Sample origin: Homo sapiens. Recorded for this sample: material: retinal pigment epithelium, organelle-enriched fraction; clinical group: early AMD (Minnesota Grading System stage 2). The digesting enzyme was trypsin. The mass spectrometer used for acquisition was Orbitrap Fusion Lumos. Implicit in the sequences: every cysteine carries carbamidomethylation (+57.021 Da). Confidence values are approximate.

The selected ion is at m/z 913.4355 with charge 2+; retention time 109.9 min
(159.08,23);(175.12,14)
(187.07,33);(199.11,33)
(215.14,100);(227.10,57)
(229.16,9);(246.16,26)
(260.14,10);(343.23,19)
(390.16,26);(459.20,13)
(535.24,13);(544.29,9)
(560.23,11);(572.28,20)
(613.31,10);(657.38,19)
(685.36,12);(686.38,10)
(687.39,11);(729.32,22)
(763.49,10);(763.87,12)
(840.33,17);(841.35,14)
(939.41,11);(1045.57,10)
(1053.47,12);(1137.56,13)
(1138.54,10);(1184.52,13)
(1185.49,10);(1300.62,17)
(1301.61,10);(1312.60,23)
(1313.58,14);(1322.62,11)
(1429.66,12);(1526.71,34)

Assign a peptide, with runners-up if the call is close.
DALPEYSTFDVNMKPV - confident, 99%

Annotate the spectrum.
215.14: y2, 343.23: y3, 687.39: y6, 1137.56: y10, 1300.62: y11, 1429.66: y12, 1526.71: y13, 763.87: y13++, 187.07: b2, 159.08: a2, 390.16: PEY internal

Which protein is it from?
Large ribosomal subunit protein bL19m (MRPL19, P49406), residues 192 to 207.

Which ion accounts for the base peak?
The peak at m/z 215.14 is the ion y2, which here means the last 2 residues (PV), charge 1+.

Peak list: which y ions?
y2, y3, y6, y10, y11, y12 and y13.

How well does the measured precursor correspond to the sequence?
Calculated m/z: 913.4375; error: -2.2 ppm.